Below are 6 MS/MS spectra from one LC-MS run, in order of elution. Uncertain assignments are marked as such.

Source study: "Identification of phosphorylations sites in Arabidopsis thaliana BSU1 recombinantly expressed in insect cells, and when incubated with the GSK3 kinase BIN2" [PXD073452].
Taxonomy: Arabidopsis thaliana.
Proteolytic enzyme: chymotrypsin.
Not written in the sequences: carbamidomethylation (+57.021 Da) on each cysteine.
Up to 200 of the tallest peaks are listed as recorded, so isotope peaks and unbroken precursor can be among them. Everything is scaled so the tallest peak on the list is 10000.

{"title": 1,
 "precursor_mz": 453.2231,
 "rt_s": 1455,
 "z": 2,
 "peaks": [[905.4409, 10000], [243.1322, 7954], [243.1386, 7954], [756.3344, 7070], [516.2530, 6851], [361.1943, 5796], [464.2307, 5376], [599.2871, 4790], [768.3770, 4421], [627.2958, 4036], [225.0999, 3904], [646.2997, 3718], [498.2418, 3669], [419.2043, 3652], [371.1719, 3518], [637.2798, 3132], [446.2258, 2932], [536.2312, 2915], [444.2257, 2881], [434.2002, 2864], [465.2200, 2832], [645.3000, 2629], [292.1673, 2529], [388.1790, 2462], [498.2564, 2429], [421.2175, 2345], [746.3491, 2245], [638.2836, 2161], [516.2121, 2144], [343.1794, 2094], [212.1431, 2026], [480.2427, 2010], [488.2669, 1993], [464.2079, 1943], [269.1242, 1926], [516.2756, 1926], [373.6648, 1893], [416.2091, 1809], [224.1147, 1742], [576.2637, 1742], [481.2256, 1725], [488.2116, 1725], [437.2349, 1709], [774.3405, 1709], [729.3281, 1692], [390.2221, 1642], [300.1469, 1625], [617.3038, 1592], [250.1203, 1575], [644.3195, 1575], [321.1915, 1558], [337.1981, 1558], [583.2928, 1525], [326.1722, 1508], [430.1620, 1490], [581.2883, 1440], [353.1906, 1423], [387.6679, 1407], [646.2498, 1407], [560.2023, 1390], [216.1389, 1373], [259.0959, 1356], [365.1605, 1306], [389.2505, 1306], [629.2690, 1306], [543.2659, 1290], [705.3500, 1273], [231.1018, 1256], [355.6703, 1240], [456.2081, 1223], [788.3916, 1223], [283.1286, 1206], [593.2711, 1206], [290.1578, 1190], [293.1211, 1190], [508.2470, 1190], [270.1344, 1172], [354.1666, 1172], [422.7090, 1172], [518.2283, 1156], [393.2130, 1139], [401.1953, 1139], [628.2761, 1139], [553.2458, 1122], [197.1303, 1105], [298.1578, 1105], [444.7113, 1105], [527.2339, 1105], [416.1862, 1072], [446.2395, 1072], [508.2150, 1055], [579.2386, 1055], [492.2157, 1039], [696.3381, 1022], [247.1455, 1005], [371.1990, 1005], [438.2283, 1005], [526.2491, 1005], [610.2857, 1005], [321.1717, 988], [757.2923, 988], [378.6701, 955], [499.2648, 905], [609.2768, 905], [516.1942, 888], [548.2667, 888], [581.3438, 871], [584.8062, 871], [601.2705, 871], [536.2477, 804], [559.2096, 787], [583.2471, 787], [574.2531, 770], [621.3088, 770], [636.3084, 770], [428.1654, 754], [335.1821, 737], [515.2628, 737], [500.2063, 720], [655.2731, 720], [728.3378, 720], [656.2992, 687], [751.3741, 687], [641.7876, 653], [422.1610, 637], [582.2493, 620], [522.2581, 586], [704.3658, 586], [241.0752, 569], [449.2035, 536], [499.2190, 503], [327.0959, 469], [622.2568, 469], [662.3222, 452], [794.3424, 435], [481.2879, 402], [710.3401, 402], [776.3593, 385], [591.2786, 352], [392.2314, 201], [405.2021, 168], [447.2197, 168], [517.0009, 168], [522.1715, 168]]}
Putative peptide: HSKYEEL, probability 99%
Modifications: none
Ion assignments:
243.13 → y2-H2O
756.33 → b6-H2O
516.25 → b4
768.38 → y6
627.30 → b5-H2O
225.10 → b2
498.24 → b4-H2O
645.30 → b5
774.34 → b6
617.30 → a5
250.12 → b4-NH3++
353.19 → b3
387.67 → b6++
628.28 → b5-NH3
553.25 → y4
444.71 → precursor-NH3++
378.67 → b6-H2O++
335.18 → b3-H2O
499.22 → b4-NH3

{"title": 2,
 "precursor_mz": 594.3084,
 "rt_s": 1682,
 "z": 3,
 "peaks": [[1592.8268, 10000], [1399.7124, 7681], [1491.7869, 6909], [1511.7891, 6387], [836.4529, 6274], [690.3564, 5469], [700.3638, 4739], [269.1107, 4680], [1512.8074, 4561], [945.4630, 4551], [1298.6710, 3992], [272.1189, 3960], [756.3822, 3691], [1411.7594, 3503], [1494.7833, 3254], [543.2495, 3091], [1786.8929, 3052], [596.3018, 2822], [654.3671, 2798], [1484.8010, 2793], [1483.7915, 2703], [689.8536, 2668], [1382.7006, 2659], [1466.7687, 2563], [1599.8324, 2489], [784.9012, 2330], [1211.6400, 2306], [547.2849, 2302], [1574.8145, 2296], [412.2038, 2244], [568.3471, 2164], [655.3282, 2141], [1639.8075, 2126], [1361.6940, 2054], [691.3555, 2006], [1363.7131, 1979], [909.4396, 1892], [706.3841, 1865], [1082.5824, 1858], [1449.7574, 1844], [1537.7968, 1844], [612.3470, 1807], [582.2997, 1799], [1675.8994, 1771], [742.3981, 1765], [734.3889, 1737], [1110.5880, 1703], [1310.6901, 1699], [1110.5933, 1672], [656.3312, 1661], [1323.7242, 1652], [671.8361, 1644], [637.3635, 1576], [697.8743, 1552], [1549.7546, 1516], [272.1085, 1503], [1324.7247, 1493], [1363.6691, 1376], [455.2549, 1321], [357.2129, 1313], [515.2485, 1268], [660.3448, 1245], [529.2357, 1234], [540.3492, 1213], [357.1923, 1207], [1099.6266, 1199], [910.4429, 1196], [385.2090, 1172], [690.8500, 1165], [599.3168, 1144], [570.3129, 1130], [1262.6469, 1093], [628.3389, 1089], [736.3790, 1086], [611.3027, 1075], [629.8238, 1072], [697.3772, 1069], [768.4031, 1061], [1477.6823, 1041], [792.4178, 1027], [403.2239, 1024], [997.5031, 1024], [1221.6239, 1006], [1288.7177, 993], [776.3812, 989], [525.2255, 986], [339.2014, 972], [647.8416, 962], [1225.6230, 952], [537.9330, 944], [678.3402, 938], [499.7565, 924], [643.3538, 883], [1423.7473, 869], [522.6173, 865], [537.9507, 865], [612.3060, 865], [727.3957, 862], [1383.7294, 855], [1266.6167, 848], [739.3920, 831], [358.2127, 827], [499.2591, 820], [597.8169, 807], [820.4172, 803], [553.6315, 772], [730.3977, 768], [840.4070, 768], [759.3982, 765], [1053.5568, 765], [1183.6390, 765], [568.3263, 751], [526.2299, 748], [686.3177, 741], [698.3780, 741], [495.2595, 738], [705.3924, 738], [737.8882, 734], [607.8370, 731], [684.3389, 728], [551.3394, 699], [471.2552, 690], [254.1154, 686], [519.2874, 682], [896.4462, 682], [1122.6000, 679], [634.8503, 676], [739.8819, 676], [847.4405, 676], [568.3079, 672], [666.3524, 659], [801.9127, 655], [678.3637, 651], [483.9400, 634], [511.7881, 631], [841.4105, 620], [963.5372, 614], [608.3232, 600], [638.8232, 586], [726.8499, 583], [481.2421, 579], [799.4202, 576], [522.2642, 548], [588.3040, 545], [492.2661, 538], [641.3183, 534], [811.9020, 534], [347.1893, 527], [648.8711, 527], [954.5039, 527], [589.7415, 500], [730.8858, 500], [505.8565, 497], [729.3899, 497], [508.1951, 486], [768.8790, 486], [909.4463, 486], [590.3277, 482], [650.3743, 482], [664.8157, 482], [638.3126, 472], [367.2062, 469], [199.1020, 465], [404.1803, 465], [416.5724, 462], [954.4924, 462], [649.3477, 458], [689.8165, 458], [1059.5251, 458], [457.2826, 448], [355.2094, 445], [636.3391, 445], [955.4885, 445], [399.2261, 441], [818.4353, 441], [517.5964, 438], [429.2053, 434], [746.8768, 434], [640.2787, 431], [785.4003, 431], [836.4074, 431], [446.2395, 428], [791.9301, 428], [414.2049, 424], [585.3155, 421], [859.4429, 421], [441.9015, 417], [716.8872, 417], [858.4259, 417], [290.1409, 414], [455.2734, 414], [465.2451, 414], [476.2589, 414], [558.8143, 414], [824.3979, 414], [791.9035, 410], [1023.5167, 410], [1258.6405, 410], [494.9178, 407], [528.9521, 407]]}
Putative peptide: STTIGGKNGEPKQTISY, probability 99%
Modifications: none; Peptide ends: one end was not made by the enzyme
Ion assignments:
1592.83 → y15
1399.71 → b14
1491.79 → y14
836.45 → y7
700.36 → b14++
269.11 → y2
945.46 → b10
1298.67 → b13
272.12 → b3-H2O
1494.78 → b15-H2O
689.85 → y13++
1382.70 → b14-NH3
1599.83 → b16
1574.81 → y15-H2O
568.35 → int(PKQTI)
385.21 → b4-H2O
628.34 → b7-NH3
611.30 → y5
403.22 → b4
612.31 → y5 isotope
739.39 → y6
499.26 → b6-H2O
759.40 → b8
737.89 → y14-NH3++
847.44 → y16++
588.30 → precursor-H2O+++
641.32 → b13-NH3++
818.44 → y7-H2O
791.90 → b16-NH3++

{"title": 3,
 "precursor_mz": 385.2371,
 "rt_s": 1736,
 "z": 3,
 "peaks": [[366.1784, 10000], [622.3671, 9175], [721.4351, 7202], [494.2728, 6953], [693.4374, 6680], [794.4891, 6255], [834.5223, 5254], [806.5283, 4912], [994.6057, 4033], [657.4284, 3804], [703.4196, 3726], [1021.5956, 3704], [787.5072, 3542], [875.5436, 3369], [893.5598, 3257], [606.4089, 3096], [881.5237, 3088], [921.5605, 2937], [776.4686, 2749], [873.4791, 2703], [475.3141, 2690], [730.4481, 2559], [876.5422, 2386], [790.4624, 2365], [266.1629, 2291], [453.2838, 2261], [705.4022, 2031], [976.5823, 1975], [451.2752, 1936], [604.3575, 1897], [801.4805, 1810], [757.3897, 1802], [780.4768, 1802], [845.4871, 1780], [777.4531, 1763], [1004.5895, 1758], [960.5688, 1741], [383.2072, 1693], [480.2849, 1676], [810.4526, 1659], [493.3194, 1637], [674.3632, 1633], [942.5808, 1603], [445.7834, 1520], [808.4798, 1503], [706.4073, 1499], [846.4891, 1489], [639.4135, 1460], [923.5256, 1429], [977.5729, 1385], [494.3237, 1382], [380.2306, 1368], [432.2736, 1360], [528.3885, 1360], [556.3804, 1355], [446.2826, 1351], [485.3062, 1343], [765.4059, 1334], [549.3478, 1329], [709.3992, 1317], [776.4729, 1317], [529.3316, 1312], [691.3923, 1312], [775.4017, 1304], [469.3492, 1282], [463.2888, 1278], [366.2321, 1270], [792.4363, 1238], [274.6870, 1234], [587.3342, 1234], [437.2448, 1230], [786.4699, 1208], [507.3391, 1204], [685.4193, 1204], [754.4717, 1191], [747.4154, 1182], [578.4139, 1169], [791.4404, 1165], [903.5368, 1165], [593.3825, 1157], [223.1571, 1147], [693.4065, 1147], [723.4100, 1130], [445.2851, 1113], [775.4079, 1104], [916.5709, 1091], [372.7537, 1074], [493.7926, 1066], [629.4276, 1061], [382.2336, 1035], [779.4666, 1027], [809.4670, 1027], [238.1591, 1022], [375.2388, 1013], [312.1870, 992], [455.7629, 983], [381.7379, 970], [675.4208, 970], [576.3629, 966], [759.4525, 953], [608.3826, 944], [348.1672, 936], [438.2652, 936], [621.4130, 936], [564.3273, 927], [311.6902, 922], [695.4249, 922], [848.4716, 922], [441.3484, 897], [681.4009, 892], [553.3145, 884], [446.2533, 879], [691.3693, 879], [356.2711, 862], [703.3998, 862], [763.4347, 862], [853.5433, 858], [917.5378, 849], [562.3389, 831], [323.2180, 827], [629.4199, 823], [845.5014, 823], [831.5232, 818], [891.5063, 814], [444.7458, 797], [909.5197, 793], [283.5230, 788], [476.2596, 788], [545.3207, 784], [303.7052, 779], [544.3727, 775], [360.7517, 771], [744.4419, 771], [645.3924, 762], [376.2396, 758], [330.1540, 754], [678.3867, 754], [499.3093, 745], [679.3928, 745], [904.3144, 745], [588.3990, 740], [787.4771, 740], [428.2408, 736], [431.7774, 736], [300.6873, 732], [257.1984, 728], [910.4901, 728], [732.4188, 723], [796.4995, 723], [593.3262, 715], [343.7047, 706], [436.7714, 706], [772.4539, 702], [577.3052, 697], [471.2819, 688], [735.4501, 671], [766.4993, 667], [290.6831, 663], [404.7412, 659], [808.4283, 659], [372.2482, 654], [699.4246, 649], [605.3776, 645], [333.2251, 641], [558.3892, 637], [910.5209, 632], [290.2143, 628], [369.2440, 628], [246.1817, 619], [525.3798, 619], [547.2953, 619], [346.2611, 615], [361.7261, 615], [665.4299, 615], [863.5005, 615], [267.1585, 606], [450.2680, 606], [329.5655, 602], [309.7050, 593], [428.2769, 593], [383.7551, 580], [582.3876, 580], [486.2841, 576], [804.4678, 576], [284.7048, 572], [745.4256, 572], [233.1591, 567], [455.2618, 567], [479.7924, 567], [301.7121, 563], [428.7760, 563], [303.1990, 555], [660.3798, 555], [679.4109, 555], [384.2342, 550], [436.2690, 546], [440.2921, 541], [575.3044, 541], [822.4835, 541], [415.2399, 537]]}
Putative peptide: DLHKKVISTL, probability 99%
Modifications: none; Peptide ends: one end was not made by the enzyme
Ion assignments:
366.18 → b3
622.37 → b5
721.44 → b6
494.27 → b4
693.44 → a6
834.52 → b7
806.53 → a7
703.42 → b6-H2O
893.56 → a8
921.56 → b8
604.36 → b5-H2O
1004.59 → b9-H2O
469.35 → int(KKVI)
463.29 → y8++
507.34 → int(LHKK)
903.54 → b8-H2O
348.17 → b3-H2O
311.69 → b5++
476.26 → b4-H2O

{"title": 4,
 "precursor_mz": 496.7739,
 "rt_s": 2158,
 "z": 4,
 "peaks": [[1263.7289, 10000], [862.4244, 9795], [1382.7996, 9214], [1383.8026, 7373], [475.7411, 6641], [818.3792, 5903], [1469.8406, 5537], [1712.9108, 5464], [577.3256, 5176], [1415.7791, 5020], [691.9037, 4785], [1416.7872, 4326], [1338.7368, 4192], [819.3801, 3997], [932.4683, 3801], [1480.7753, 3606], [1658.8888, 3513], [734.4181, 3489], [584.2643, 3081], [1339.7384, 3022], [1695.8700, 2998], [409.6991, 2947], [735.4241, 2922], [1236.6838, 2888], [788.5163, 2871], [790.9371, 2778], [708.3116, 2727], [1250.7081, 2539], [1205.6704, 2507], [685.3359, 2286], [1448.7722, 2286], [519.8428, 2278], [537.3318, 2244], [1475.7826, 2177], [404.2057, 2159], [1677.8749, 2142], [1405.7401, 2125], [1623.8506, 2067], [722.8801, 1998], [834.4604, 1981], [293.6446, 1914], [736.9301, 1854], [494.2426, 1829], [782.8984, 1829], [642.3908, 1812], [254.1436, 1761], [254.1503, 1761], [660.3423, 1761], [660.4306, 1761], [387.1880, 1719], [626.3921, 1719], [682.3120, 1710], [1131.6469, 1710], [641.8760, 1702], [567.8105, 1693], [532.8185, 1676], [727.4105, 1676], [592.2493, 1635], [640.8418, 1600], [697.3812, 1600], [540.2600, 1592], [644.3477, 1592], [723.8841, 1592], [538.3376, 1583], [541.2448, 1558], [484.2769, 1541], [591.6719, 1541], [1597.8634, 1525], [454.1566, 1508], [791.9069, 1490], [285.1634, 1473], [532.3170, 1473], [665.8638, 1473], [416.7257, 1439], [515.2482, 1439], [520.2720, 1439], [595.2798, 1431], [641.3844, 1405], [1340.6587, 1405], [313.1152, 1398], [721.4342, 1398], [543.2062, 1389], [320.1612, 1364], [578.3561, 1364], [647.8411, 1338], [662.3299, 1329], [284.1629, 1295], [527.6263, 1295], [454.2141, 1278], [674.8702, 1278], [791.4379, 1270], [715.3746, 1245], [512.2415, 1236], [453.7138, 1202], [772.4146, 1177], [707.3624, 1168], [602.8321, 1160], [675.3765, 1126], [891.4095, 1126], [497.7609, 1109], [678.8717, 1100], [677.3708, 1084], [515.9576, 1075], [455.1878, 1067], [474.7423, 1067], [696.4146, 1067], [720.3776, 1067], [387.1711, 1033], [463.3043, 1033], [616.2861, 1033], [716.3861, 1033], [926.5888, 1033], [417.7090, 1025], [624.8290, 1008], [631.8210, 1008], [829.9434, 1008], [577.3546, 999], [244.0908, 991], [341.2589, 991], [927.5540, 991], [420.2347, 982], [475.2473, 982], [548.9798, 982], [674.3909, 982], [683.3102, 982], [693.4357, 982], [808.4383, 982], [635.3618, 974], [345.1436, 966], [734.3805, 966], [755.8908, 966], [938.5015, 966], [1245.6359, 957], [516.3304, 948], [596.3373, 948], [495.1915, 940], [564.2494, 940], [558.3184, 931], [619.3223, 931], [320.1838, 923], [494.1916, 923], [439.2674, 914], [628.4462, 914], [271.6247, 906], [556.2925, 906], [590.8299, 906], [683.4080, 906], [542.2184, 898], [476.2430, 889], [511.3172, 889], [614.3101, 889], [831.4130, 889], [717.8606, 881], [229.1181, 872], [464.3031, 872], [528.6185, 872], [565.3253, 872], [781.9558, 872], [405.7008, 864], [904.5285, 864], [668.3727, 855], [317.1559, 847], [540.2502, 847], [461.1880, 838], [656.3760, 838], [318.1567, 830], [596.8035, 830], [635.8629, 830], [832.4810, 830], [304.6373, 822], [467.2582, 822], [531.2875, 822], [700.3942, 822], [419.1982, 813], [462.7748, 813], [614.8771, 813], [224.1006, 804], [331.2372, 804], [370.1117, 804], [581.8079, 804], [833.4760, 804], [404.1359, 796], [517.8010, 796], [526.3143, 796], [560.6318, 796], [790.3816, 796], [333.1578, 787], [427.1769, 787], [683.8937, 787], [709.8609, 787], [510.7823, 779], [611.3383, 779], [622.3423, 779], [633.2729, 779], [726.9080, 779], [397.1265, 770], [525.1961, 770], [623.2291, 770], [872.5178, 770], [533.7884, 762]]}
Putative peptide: ASLDQSTQDLHKKVISTL, probability 99%
Modifications: none; Peptide ends: one end was not made by the enzyme
Ion assignments:
1263.73 → y11-H2O
1382.80 → y12
1383.80 → y12 isotope
1469.84 → y13
1712.91 → y15
691.90 → y12++
584.26 → b6-H2O
1695.87 → y15-NH3
788.52 → y7
790.94 → y14-NH3++
519.84 → y9++
254.15 → b3-H2O
660.43 → y6
387.19 → b4
1597.86 → y14
515.25 → b5
641.38 → y11++
791.44 → y14-NH3++ isotope
463.30 → y8++
577.35 → y10++
345.14 → int(TQD)
320.18 → y3
511.32 → y9-NH3++
717.86 → b13-H2O++
726.91 → y13-NH3++

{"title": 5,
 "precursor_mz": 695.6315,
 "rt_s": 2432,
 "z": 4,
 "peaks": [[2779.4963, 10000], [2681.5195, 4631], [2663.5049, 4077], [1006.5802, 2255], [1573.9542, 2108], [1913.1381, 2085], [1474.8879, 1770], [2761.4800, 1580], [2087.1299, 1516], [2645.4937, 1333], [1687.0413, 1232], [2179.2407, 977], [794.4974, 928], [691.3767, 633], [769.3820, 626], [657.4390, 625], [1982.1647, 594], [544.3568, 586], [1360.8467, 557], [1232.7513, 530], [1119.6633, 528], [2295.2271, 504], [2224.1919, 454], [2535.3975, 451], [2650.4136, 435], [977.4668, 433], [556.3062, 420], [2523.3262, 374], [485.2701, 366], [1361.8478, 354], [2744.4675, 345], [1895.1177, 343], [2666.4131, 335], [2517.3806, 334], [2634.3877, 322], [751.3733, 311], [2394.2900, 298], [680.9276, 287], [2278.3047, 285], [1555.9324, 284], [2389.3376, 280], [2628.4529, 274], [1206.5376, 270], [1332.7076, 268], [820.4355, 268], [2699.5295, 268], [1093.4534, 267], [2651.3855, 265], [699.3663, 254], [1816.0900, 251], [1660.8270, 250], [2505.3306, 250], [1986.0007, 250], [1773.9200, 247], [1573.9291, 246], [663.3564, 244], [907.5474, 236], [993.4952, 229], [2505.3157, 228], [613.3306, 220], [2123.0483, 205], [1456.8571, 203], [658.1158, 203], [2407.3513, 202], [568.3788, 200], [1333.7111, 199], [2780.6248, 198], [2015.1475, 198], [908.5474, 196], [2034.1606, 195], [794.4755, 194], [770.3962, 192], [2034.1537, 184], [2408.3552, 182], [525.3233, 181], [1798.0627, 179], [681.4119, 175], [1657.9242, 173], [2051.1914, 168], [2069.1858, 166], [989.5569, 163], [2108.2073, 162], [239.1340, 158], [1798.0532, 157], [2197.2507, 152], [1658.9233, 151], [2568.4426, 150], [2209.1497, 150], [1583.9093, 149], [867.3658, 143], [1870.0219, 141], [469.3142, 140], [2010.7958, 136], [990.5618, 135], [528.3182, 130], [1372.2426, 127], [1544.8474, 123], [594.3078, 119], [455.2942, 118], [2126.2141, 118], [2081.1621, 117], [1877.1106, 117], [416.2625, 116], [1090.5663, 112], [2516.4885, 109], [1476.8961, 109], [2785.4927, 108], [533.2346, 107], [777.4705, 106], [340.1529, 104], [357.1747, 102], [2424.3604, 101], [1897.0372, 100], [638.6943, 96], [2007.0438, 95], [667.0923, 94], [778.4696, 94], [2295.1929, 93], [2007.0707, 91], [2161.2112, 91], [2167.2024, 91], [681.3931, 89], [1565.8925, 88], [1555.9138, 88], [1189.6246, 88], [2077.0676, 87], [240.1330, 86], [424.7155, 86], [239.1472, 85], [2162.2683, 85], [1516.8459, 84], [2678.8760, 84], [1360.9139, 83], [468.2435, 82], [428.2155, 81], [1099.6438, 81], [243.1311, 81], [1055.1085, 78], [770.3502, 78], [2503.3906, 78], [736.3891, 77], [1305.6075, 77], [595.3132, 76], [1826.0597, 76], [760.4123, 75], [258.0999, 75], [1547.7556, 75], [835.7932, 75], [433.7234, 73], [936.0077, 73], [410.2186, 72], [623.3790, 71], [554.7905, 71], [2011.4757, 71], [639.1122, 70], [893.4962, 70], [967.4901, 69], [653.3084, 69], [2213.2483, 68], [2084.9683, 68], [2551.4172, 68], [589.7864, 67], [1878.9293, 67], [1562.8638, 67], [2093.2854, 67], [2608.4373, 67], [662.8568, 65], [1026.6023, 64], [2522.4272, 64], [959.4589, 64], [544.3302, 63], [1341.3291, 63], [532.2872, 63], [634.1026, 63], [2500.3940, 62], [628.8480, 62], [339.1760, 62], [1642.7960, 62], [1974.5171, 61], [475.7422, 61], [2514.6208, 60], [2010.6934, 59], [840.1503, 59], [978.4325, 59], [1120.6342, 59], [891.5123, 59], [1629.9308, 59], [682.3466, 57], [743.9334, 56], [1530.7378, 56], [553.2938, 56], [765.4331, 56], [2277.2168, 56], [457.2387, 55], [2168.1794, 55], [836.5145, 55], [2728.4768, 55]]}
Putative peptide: KQEVAGSS(+79.97)PELVNKLIPDHIKRQL, probability 65%; else KQEVAGS(+79.97)SPELVNKLIPDHIKRQL, probability 35%
Ion assignments under the best match:
2779.50 → precursor
1006.58 → y8
1573.95 → y13
1913.14 → y16
1474.89 → y12
1687.04 → y14
794.50 → y6
691.38 → precursor-NH3++++
769.38 → b8-H3PO4
657.44 → y5
1982.16 → y17-H3PO4
544.36 → y4
1360.85 → y11
1232.75 → y10
1119.66 → y9
2295.23 → y20
2224.19 → y19
556.31 → b5
2523.33 → y22
485.27 → b4
1361.85 → y11 isotope
1895.12 → y16-H2O
2634.39 → y23-NH3
2394.29 → y21
680.93 → y11++
1555.93 → y13-H2O
1206.54 → b11
1093.45 → b10
1816.09 → y15
1660.83 → b15
1986.00 → b18
1773.92 → b16
993.50 → b18++
2505.32 → y22-H2O
613.33 → b6
2123.05 → b19
1456.86 → y12-H2O
525.32 → y13+++
1798.06 → y15-H2O
2069.19 → y18-H3PO4
989.56 → y8-NH3
2197.25 → y20-H3PO4
867.37 → b8
469.31 → int(NKLI)
990.56 → y8-NH3 isotope
528.32 → a5
2126.21 → y19-H3PO4
416.26 → y3
777.47 → y6-NH3
357.17 → int(QEV)
778.47 → y6-NH3 isotope
681.39 → int(PELVNK)
240.13 → b2-NH3
239.15 → b2-H2O
468.24 → b4-NH3
428.22 → int(QEVA)
243.13 → y2-NH3
1305.61 → b12
1547.76 → b14
433.72 → b9-H3PO4++
554.79 → b11-H3PO4++
653.31 → b12++
1562.86 → b15-H3PO4
1642.80 → b15-H2O
891.51 → y7-H2O
682.35 → b7-H2O
1530.74 → b14-NH3
2277.22 → y20-H2O

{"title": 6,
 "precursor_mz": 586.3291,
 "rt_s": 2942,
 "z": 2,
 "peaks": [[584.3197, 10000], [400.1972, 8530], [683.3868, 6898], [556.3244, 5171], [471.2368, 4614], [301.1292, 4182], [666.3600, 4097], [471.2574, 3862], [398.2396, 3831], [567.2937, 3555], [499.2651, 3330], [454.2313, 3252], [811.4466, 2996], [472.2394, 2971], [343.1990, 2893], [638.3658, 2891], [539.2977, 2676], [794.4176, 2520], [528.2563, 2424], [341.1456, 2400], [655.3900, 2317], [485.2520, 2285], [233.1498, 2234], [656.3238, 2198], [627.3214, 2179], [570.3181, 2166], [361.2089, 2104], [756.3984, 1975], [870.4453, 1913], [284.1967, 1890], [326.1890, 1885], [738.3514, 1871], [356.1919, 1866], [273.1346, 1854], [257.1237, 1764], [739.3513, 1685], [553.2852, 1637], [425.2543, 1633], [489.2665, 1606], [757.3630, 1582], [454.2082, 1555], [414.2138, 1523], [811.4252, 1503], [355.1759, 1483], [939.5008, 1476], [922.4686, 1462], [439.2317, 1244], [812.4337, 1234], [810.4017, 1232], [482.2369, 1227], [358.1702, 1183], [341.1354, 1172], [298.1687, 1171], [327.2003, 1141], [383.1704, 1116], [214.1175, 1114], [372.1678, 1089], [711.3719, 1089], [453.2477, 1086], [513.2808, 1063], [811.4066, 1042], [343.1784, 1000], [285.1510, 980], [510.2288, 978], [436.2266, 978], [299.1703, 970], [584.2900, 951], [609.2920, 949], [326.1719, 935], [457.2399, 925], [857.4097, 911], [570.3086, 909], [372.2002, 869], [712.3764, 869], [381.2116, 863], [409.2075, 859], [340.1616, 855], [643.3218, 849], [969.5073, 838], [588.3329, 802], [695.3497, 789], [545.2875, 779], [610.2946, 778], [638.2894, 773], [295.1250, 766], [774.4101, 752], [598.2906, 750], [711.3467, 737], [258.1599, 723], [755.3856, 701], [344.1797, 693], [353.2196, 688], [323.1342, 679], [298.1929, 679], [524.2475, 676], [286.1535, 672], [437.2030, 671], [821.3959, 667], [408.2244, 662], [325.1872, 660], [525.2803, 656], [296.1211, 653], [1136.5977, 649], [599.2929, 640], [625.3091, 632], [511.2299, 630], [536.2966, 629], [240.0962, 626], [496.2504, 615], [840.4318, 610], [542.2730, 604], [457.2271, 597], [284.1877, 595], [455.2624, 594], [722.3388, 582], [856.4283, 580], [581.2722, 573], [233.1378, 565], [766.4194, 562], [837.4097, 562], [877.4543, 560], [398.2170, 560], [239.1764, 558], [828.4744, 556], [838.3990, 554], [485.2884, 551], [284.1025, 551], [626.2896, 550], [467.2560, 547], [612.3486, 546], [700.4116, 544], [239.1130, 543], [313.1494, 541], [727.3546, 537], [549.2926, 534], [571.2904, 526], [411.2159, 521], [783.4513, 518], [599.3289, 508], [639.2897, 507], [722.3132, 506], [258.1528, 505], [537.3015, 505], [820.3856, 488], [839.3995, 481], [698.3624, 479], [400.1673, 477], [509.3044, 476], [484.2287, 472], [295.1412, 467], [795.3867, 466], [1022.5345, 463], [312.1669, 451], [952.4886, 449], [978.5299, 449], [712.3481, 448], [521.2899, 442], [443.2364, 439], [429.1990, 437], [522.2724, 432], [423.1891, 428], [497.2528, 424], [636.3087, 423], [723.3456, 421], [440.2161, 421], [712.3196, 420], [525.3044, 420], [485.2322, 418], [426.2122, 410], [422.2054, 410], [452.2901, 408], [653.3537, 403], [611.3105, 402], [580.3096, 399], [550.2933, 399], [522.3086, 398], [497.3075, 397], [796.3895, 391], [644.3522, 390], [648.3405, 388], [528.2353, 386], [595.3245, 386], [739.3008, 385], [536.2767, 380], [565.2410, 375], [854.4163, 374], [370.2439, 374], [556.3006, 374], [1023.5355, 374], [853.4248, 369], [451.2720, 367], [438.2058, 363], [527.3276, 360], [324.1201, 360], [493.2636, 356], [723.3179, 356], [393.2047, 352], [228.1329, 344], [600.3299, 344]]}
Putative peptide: ALVNWVQQTL, probability 99%
Modifications: none; Peptide ends: one end was not made by the enzyme
Ion assignments:
584.32 → b5
400.20 → int(VNW)
683.39 → b6
556.32 → a5
666.36 → b6-NH3
471.26 → y4-H2O
398.24 → b4
567.29 → b5-NH3
499.27 → int(VNWV)
811.45 → b7
343.20 → y3-H2O
794.42 → b7-NH3
528.26 → int(NWVQ)
655.39 → a6
233.15 → y2
361.21 → y3
756.40 → y6-H2O
870.45 → y7-H2O
284.20 → b3
356.19 → int(VQQ)
489.27 → y4
414.21 → int(WVQ)
939.50 → b8
358.17 → int(QQT)
327.20 → int(LVN)
513.28 → int(LVNW)
457.24 → int(VQQT)
381.21 → b4-NH3
340.16 → int(QQT-H2O)
969.51 → y8-H2O
588.33 → y5
774.41 → y6
542.27 → int(WVQQ)
783.45 → a7
1022.53 → b9-H2O
370.24 → a4
1023.54 → b9-H2O isotope